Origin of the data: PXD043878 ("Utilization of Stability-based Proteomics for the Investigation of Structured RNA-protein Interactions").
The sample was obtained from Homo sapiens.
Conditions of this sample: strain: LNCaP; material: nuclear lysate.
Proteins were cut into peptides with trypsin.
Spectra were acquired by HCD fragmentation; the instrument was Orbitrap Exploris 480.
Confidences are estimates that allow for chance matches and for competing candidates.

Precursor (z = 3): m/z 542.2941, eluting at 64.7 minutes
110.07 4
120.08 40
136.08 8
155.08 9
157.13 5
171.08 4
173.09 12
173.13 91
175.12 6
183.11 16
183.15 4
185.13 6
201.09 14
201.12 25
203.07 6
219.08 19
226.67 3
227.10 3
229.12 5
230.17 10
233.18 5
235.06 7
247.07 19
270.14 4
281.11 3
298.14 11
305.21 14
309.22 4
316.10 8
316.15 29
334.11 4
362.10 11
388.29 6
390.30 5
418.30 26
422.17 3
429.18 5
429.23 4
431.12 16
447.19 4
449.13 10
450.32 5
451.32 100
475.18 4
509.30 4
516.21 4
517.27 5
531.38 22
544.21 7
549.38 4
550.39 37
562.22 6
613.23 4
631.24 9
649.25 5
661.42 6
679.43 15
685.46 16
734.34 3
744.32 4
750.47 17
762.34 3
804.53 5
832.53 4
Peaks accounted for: y1 at 451.32 | y2 at 550.39 | y3 at 679.43 | y4 at 750.47 | b2 at 201.12 | b3 at 316.15 | b4 at 447.19 | b5 at 562.22 | b6 at 649.25 | b7 at 762.34 | y3-H2O at 661.42 | b2-H2O at 183.11 | b3-H2O at 298.14 | b4-H2O at 429.18 | b5-H2O at 544.21 | b6-H2O at 631.24 | b7-H2O at 744.32 | a2 at 173.13 | a7 at 734.34 | int. IA-CO at 157.13 | int. AE-CO at 173.09 | int. IA at 185.13 | int. AE at 201.09 | int. DS at 203.07 | int. DM-CO at 219.08 | int. LD at 229.12 | int. DM at 247.07 | int. MDS-H2O at 316.10 | int. MDS at 334.11 | int. DMD at 362.10 | int. DSII at 429.23 | int. DMDS at 449.13 | int. LDMD at 475.18 | cleaved tag at 305.21
Putative peptide: SLDMDSIIAEVK(tmtpro) (very high, 99%)
PTMs: a TMTpro tag on K12 | Calculated monoisotopic mass: 1623.8714 Da | Precursor error: -6.7 ppm | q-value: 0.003 | Taxon: Homo sapiens | Precursor neutral mass: 1623.860 Da | Order taken from the database: S1-L2